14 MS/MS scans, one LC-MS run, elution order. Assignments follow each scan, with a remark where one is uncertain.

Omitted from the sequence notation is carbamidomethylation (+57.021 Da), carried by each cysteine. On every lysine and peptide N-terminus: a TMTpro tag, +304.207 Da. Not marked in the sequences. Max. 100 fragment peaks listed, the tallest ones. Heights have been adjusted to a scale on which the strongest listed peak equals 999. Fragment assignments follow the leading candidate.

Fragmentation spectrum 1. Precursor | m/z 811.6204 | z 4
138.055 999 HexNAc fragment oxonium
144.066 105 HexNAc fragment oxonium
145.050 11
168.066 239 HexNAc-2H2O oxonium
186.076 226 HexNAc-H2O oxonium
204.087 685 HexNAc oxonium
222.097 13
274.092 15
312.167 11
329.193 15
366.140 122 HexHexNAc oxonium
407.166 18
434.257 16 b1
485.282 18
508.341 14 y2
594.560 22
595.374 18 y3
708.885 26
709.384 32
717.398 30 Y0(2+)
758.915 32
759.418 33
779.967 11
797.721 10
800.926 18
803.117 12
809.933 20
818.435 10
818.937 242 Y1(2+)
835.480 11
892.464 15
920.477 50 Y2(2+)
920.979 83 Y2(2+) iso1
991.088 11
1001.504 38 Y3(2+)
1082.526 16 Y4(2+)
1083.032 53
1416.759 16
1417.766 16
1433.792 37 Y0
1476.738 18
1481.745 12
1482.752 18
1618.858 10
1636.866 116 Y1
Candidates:
* ENGSFSGK carrying about 1810 Da of N-glycan of unsettled composition, highly likely, 90%

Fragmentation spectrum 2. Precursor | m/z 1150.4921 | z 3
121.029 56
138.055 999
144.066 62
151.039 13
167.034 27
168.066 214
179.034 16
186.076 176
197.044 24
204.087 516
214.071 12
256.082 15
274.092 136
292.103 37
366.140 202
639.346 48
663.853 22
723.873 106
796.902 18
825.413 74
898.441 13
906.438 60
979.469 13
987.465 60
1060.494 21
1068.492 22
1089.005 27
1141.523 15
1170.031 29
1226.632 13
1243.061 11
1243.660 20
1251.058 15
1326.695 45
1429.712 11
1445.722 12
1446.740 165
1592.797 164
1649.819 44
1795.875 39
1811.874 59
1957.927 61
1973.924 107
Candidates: unassigned

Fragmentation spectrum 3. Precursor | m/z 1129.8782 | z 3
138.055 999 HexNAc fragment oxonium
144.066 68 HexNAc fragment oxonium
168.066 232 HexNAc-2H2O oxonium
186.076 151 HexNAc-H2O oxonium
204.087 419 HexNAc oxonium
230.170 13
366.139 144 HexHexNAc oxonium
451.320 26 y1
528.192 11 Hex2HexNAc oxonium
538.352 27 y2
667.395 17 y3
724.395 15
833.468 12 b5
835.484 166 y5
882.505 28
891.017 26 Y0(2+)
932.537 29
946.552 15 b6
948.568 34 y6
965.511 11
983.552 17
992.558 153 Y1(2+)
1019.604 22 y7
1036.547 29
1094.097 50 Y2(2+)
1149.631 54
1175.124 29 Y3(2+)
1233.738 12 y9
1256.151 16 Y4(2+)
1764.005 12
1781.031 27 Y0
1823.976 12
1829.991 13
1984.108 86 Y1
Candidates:
* NETLALPAESK plus an N-glycan near 1607 Da; its composition is open, highly likely, 90%

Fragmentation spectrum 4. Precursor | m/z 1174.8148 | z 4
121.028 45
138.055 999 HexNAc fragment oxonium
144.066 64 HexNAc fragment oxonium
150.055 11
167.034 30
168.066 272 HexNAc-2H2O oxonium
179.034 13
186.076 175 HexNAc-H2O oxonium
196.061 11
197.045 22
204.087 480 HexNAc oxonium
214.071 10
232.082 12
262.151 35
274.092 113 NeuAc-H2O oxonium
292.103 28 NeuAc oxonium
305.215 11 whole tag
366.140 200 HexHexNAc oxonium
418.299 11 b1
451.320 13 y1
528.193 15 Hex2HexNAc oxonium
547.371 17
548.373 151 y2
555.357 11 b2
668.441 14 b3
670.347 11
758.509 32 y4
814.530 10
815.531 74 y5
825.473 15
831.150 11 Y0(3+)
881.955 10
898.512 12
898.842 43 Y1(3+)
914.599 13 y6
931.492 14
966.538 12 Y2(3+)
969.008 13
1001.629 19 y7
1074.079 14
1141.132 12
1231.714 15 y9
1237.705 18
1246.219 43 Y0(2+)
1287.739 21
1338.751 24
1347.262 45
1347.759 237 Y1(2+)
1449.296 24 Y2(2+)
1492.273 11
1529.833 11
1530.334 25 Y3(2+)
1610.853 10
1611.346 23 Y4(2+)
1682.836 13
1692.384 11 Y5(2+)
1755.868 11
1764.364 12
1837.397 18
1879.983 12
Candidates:
* LHINHNNLTESVGPLPK carrying about 2205 Da of N-glycan of unsettled composition, highly likely, 90%

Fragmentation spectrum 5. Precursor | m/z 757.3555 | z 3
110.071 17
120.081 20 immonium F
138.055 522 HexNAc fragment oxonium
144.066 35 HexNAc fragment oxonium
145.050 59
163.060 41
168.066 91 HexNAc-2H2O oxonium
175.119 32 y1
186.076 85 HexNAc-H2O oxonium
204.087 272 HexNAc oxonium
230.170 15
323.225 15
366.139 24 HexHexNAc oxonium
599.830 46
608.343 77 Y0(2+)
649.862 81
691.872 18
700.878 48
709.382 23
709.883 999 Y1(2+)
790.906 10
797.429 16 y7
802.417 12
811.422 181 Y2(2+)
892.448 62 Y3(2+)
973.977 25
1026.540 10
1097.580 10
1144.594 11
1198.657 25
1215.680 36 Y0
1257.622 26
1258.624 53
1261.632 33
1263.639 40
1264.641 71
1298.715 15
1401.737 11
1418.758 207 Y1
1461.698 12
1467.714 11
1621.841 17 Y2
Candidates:
* N[Glycan:HexNAc2Hex4]GSLFAFR, highly likely, 90%

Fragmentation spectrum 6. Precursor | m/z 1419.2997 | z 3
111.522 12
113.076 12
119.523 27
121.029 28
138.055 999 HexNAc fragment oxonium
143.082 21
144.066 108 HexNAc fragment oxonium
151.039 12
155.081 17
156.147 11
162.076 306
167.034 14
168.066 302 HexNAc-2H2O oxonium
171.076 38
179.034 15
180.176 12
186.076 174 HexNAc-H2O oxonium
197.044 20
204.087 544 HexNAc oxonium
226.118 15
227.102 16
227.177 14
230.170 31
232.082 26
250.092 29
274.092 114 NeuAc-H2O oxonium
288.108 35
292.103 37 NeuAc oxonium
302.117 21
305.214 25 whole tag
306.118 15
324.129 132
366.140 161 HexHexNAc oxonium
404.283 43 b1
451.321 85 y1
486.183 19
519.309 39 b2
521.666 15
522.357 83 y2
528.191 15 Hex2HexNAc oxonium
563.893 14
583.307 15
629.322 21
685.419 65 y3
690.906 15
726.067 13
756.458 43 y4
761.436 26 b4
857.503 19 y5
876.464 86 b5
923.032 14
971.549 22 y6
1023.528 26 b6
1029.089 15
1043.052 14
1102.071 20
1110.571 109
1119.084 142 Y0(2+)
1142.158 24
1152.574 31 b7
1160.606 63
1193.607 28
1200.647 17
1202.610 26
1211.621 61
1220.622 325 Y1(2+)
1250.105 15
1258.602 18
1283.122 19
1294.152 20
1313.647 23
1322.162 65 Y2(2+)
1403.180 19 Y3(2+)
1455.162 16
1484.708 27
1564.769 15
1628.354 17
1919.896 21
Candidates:
* VDLEDFENNTAYAK with an N-glycan of about 2019 Da, composition not settled, highly likely, 90%

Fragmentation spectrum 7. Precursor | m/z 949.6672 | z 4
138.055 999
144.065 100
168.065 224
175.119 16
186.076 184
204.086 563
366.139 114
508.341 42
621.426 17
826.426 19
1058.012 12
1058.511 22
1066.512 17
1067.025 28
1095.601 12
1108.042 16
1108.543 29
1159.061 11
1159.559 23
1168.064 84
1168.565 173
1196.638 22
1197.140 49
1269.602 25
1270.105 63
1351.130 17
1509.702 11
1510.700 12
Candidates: unassigned

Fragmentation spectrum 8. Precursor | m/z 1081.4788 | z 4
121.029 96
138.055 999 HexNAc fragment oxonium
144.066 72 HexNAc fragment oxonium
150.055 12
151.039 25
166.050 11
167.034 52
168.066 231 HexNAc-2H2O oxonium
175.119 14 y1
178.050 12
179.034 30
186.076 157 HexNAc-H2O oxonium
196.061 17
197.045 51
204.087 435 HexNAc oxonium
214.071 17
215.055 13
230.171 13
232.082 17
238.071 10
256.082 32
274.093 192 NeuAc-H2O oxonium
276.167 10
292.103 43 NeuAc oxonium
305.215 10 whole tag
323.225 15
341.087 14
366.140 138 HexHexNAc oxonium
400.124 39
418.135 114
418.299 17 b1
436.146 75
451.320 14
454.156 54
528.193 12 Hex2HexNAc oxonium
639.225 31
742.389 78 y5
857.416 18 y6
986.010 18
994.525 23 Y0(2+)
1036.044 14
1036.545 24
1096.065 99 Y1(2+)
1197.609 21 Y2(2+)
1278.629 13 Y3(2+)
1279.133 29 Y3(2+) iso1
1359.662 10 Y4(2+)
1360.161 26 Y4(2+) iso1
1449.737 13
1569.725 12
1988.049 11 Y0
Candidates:
* LANLTQGEDQYYLR with an N-glycan of about 2335 Da, composition not settled, highly likely, 90%

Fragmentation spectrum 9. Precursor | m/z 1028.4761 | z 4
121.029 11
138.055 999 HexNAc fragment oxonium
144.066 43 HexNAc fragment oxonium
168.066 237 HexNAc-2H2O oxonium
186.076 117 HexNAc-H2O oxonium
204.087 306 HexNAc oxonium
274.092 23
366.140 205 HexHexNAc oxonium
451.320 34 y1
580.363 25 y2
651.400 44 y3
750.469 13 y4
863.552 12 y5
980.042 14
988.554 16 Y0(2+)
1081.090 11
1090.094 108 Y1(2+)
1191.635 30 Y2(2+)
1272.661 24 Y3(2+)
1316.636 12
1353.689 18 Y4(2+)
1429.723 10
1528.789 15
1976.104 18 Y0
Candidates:
* NMTLFSDLVAEK, glycosylated (about 2134 Da of glycan, composition uncertain), taking the precursor as the M+1 isotope peak, highly likely, 90%

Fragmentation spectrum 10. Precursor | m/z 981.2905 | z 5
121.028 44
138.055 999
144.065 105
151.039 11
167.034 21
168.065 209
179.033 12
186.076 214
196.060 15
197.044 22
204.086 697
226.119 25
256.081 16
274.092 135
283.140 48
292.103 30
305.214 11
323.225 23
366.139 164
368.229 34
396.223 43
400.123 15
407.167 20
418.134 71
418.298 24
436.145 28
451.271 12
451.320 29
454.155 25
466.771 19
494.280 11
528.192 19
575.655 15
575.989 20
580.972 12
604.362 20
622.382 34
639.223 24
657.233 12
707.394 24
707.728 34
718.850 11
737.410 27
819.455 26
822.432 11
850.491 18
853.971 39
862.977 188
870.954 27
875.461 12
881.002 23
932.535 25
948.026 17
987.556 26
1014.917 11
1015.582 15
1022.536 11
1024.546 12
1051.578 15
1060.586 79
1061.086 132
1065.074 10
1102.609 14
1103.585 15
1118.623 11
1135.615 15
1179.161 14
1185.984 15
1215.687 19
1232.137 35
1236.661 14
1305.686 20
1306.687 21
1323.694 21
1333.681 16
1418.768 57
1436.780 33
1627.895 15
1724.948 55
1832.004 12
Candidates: unknown

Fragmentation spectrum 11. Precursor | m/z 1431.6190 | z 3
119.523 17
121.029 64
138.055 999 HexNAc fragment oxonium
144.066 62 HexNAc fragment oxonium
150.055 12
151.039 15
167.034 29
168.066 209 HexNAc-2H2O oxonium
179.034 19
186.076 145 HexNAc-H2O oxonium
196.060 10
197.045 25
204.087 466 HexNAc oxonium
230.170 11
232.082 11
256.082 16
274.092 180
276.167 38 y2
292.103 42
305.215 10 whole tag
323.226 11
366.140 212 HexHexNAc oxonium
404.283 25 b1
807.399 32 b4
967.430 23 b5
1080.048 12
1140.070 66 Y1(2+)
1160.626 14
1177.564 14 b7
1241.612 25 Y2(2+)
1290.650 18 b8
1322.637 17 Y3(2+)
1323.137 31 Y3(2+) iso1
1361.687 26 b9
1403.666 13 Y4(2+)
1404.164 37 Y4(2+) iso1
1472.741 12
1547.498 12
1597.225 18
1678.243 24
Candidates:
* VCQDCPLLAPLNDTR plus an N-glycan near 2216 Da; its composition is open, taking the precursor as the M+1 isotope peak, highly likely, 90%

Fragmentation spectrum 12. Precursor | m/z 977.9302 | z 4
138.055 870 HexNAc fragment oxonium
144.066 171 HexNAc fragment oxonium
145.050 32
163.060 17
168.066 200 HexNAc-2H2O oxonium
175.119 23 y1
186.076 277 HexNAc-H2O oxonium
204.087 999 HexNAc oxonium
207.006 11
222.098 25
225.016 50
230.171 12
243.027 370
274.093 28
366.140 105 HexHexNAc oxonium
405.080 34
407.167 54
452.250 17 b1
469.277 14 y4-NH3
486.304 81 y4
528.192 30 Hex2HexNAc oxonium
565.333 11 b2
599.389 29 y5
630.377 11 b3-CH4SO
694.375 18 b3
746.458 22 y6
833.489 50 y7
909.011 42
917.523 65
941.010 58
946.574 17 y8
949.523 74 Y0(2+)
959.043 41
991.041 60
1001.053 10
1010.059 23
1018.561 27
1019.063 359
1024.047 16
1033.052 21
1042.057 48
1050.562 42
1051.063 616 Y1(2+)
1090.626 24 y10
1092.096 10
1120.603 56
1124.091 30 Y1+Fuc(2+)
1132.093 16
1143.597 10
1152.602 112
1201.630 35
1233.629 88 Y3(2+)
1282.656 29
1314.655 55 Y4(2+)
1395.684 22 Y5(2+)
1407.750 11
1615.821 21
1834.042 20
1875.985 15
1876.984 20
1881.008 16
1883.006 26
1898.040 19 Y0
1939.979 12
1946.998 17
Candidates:
* M[Oxidation]IENGSLSFLPTLR, glycosylated (about 2011 Da of glycan, composition uncertain), highly likely, 90%

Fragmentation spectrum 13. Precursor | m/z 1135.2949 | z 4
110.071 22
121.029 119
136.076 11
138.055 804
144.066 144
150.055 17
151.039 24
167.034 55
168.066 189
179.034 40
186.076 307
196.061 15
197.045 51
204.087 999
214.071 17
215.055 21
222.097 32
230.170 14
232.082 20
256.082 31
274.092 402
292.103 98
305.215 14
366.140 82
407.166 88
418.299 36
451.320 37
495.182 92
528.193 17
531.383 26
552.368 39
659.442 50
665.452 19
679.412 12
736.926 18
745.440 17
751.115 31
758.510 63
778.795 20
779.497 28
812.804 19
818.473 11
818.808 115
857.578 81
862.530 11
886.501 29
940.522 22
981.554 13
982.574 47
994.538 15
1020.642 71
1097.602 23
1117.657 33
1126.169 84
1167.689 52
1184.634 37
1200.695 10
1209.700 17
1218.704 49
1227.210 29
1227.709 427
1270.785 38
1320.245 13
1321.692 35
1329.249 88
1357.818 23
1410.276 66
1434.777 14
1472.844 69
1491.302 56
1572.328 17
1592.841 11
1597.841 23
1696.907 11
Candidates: no reliable match

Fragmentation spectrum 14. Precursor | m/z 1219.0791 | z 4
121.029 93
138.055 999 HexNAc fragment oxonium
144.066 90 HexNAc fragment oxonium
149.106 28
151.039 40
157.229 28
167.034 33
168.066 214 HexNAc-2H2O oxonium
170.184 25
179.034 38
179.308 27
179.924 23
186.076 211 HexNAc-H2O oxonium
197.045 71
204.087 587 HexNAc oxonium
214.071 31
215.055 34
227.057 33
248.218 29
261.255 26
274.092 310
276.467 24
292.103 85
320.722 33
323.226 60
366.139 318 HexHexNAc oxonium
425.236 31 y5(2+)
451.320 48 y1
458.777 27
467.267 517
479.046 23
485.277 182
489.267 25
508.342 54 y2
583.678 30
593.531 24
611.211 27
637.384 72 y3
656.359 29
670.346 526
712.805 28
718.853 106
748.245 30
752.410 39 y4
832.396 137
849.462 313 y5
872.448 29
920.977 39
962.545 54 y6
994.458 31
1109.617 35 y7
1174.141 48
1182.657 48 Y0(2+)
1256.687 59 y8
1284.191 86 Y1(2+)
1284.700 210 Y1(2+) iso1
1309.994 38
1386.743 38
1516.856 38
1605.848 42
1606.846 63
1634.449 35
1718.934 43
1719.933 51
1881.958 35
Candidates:
* YLGNATAIFFLPDEGK, glycosylated (about 2508 Da of glycan, composition uncertain), taking the precursor as the M+1 isotope peak, highly likely, 90%

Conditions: organism=Homo sapiens. The sample: material: aortic valve leaflet; extract: guanidine HCl extract, glycopeptide enriched (HILIC-Z); multiplexed groups: control valve, noncalcified and calcified regions of diseased valve, pooled reference. For digestion, trypsin was used. Precursors were fragmented using HCD; instrument: Orbitrap Ascend.